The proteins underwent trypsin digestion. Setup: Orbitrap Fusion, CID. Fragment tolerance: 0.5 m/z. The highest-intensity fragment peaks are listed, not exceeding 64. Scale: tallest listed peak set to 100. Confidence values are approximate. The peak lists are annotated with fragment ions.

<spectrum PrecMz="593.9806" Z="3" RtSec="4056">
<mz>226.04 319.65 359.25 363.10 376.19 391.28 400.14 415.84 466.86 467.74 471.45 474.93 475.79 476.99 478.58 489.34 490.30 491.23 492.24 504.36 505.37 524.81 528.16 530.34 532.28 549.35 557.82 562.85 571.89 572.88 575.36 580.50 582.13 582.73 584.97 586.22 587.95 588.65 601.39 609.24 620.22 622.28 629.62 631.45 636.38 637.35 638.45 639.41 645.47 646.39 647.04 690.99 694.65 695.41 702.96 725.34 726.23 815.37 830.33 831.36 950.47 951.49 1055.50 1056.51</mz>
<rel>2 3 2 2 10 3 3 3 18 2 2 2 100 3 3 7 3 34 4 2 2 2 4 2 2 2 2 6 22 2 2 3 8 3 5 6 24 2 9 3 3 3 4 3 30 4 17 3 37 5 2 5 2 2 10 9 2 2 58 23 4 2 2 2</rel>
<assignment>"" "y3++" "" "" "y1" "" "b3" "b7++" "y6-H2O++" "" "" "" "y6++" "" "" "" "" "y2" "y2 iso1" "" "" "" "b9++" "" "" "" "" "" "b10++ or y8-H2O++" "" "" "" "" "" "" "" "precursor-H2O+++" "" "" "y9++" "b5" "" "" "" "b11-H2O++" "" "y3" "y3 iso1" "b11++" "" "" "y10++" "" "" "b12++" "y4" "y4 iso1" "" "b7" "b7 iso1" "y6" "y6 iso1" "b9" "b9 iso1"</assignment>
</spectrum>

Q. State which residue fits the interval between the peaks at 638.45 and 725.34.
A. That is a gap of 86.89, so it matches serine (S) (residue mass 87.03).

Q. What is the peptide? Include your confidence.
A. HYVYGPLPQSFDK(tmt) (0.99)

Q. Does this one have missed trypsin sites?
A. No, none.

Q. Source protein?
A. Cytochrome c oxidase subunit 4 isoform 1, mitochondrial (COX4I1, P13073), residues 123 to 135.